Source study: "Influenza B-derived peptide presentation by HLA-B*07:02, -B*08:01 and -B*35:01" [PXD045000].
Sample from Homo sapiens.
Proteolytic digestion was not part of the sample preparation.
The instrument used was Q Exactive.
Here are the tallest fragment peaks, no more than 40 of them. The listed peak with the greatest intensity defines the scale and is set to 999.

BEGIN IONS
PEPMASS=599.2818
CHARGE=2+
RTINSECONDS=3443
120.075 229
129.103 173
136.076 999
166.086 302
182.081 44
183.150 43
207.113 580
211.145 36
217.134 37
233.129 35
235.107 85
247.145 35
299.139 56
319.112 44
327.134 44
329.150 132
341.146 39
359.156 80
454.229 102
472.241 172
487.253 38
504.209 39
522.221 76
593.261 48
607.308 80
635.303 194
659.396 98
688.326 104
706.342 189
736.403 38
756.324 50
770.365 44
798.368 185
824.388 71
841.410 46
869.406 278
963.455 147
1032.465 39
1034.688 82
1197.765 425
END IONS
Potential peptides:
1) AYDDKIYYF | 0.99
Calculated mass: 1196.5390 Da
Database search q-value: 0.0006
Protein: Semaphorin-7A (SEMA7A, O75326)
Taxon: Homo sapiens
Measured neutral mass: 1196.549 Da
Order not shown by the fragments: A1-Y2, D3-K5
Peak annotations:
  136.076 Y immonium
  207.113 a(2)
  166.086 y(1)
  869.406 b(7)
  706.342 b(6)
  472.241 DDKI internal
  963.455 y(7)
  329.150 y(2)
  688.326 b(6)-H2O
  235.107 b(2)
  359.156 DDK internal
  522.221 YDDK internal
  299.139 YY-CO internal
  593.261 b(5)
  841.410 a(7)
  327.134 YY internal
  1032.465 b(8)